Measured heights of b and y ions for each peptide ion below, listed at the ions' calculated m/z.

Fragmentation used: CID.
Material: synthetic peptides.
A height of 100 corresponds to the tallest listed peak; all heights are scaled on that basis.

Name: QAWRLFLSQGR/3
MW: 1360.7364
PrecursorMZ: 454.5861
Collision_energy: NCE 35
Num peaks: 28
175.119 2 y1+
180.603 1 y3++
200.103 4 b2+
224.119 12 y4++
232.140 12 y2+
271.645 5 b4++
280.661 28 y5++
328.187 2 b5++
354.195 6 y6++
360.199 19 y3+
386.182 2 b3+
401.722 19 b6++
447.231 98 y4+
458.264 1 b7++
488.788 10 y8++
501.780 3 b8++
542.283 4 b4+
560.315 100 y5+
565.809 2 b9++
581.828 64 y9++
594.320 1 b10++
617.346 13 y10++
655.367 2 b5+
707.383 6 y6+
802.436 3 b6+
820.468 2 y7+
915.520 1 b7+
1002.552 1 b8+

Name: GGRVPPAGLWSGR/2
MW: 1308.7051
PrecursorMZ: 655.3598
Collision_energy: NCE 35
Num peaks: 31
232.140 3 y2+
271.151 36 b3+
318.185 1 b7++
319.172 1 y3+
338.182 2 y6++
370.220 15 b4+
403.238 3 b9++
422.227 5 y8++
467.272 6 b5+
470.754 37 y9++
496.277 7 b10++
505.252 7 y4+
520.288 5 y10++
539.793 8 b11++
564.325 2 b6+
568.304 7 b12++
598.338 39 y11++
618.336 12 y5+
626.849 34 y12++
635.362 11 b7+
675.357 7 y6+
692.384 7 b8+
746.394 4 y7+
805.468 14 b9+
843.447 17 y8+
940.500 100 y9+
991.547 11 b10+
1039.568 31 y10+
1078.579 8 b11+
1135.601 35 b12+
1195.669 1 y11+

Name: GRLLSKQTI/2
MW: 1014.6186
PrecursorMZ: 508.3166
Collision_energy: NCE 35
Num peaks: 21
214.130 6 b2+
233.150 27 y2+
245.155 1 y4++
264.169 1 b5++
327.214 6 b3+
328.216 4 b6++
345.213 1 y6++
361.208 12 y3+
392.245 38 b7++
401.755 1 y7++
440.298 34 b4+
442.769 61 b8++
479.806 6 y8++
489.303 9 y4+
527.330 18 b5+
576.335 11 y5+
655.425 100 b6+
689.419 2 y6+
783.484 54 b7+
802.503 7 y7+
884.531 11 b8+

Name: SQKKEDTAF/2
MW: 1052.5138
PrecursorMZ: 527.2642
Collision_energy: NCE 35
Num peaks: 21
166.086 14 y1+
216.098 43 b2+
237.123 14 y2+
301.169 1 b5++
338.171 7 y3+
344.193 3 b3+
358.682 9 b6++
409.206 29 b7++
419.719 12 y7++
444.725 100 b8++
453.198 4 y4+
472.288 6 b4+
483.748 5 y8++
582.241 2 y5+
601.330 11 b5+
710.336 34 y6+
716.357 43 b6+
817.405 16 b7+
838.430 61 y7+
888.442 18 b8+
966.489 1 y8+

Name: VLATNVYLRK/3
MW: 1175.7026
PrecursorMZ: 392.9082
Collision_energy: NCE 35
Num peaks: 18
147.113 1 y1+
213.160 8 b2+
284.197 1 b3+
290.184 1 y4++
303.214 1 y2+
385.245 1 b4+
396.740 1 y6++
416.298 1 y3+
447.264 2 y7++
482.782 100 y8++
499.287 1 b5+
515.806 1 b9++
539.324 12 y9++
579.361 1 y4+
598.356 1 b6+
678.430 1 y5+
761.419 1 b7+
792.473 1 y6+

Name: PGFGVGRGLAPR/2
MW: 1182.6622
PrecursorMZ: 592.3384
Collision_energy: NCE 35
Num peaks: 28
175.119 21 y1+
272.172 38 y2+
302.150 8 b3+
335.211 5 y6++
336.185 1 b7++
343.209 19 y3+
359.171 13 b4+
413.256 6 y8++
421.238 10 b9++
441.767 17 y9++
456.293 14 y4+
458.240 23 b5+
505.283 29 b11++
513.314 63 y5+
515.261 23 b6+
515.301 23 y10++
543.812 20 y11++
669.415 32 y6+
671.362 37 b7+
726.437 18 y7+
728.384 15 b8+
825.505 13 y8+
841.468 24 b9+
882.527 9 y9+
912.505 100 b10+
1009.558 36 b11+
1029.595 1 y10+
1086.617 3 y11+

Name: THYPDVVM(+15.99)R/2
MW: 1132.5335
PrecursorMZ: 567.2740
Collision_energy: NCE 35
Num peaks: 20
175.119 1 y1+
239.114 43 b2+
260.649 1 y4++
322.154 1 y2+
357.166 1 b6++
366.689 1 y6++
402.177 78 b3+
421.223 2 y3+
448.221 3 y7++
499.230 1 b4+
516.750 10 y8++
520.291 8 y4+
614.257 5 b5+
635.318 2 y5+
713.325 2 b6+
732.371 100 y6+
812.394 1 b7+
895.434 86 y7+
959.429 1 b8+
1032.493 1 y8+

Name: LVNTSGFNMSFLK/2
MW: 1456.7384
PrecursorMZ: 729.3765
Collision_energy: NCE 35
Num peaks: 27
213.160 5 b2+
260.197 5 y2+
327.203 9 b3+
370.194 1 y6++
407.265 12 y3+
428.250 11 b4+
472.239 2 y8++
494.297 26 y4+
515.282 11 b5+
566.279 2 y10++
572.304 5 b6+
623.300 56 y11++
625.338 13 y5+
672.834 13 y12++
719.372 15 b7+
739.381 21 y6+
833.415 4 b8+
886.449 24 y7+
943.471 100 y8+
964.456 10 b9+
1030.503 73 y9+
1051.488 6 b10+
1131.550 31 y10+
1198.556 5 b11+
1245.593 58 y11+
1311.640 11 b12+
1344.662 1 y12+

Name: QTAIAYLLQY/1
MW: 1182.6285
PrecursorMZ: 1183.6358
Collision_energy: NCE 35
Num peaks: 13
414.235 1 b4+
423.224 3 y3+
485.272 3 b5+
536.308 4 y4+
648.335 17 b6+
699.371 15 y5+
761.419 51 b7+
770.408 11 y6+
874.503 63 b8+
883.492 7 y7+
954.529 3 y8+
1002.562 100 b9+
1055.577 1 y9+

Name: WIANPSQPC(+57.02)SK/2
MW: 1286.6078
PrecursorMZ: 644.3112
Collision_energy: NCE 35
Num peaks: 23
234.145 2 y2+
300.171 37 b2+
310.147 3 y5++
353.663 3 y6++
371.208 19 b3+
394.175 1 y3+
402.189 7 y7++
459.211 3 y8++
485.251 31 b4+
491.228 83 y4+
494.729 2 y9++
582.303 4 b5+
619.287 8 y5+
669.336 7 b6+
706.319 4 y6+
797.394 33 b7+
803.372 94 y7+
894.447 4 b8+
917.415 50 y8+
988.452 100 y9+
1054.477 3 b9+
1101.536 4 y10+
1141.510 6 b10+

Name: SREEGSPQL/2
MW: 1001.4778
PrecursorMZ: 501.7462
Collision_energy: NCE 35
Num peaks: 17
244.140 3 b2+
251.616 1 b4++
260.160 5 y2+
280.127 1 b5++
323.643 1 b6++
357.213 75 y3+
372.170 5 b7++
373.183 5 b3+
436.199 78 b8++
444.245 8 y4+
458.230 4 y8++
559.247 6 b5+
630.309 2 y6+
646.279 100 b6+
743.332 4 b7+
759.352 3 y7+
871.390 21 b8+

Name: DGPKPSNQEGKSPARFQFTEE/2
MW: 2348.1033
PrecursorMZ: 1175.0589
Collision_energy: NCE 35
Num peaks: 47
378.151 1 y3+
398.203 2 b4+
495.256 1 b5+
525.219 1 y4+
582.288 2 b6+
606.288 1 y10++
613.294 1 b12++
653.278 3 y5+
670.336 1 y11++
696.331 3 b7+
697.339 2 b14++
698.846 1 y12++
763.368 1 y13++
775.390 1 b15++
800.346 3 y6+
824.390 3 b8+
827.397 1 y14++
848.924 1 b16++
884.418 1 y15++
927.935 1 y16++
953.432 20 b9+
956.447 9 y7+
976.461 100 y17++
986.487 15 b18++
1010.454 5 b10+
1027.484 8 y8+
1037.011 13 b19++
1040.508 54 y18++
1089.035 34 y19++
1101.532 67 b20++
1124.537 56 y9+
1138.549 18 b11+
1211.569 55 y10+
1225.581 4 b12+
1322.634 2 b13+
1339.664 6 y11+
1393.671 2 b14+
1396.686 57 y12+
1525.728 11 y13+
1549.772 5 b15+
1653.787 6 y14+
1696.840 2 b16+
1767.830 6 y15+
1824.899 1 b17+
1854.862 3 y16+
1951.914 59 y17+
1971.967 1 b18+

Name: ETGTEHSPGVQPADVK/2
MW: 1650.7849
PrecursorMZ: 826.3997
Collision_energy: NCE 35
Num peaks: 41
246.181 17 y2+
288.119 1 b3+
361.208 4 y3+
389.167 1 b4+
407.227 1 y8++
420.180 1 b8++
432.245 1 y4+
448.691 1 b9++
498.225 1 b10++
499.269 1 y10++
518.209 2 b5+
529.298 56 y5+
562.254 1 b11++
567.799 8 y11++
632.320 3 y12++
646.299 1 b13++
655.268 18 b6+
657.357 11 y6+
682.844 3 y13++
703.813 5 b14++
711.355 15 y14++
742.300 42 b7+
753.347 10 b15++
756.425 3 y7+
761.878 18 y15++
813.446 6 y8+
839.353 1 b8+
896.374 1 b9+
910.499 100 y9+
995.443 19 b10+
997.531 47 y10+
1123.501 41 b11+
1134.590 21 y11+
1220.554 1 b12+
1263.633 2 y12+
1291.591 5 b13+
1364.680 1 y13+
1406.618 39 b14+
1421.702 1 y14+
1505.687 6 b15+
1522.750 1 y15+

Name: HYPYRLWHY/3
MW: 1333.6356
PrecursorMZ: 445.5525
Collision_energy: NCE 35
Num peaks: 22
151.068 1 b2++
182.081 41 y1+
253.113 1 y3++
281.126 1 b4++
301.130 51 b2+
319.140 36 y2+
359.177 4 b5++
387.706 2 y5++
398.182 2 b3+
469.238 3 y6++
505.219 2 y3+
508.759 25 b7++
517.764 55 y7++
561.246 2 b4+
577.288 100 b8++
599.296 42 y8++
618.303 3 y4+
717.347 3 b5+
774.405 1 y5+
830.431 1 b6+
937.468 1 y6+
1016.510 2 b7+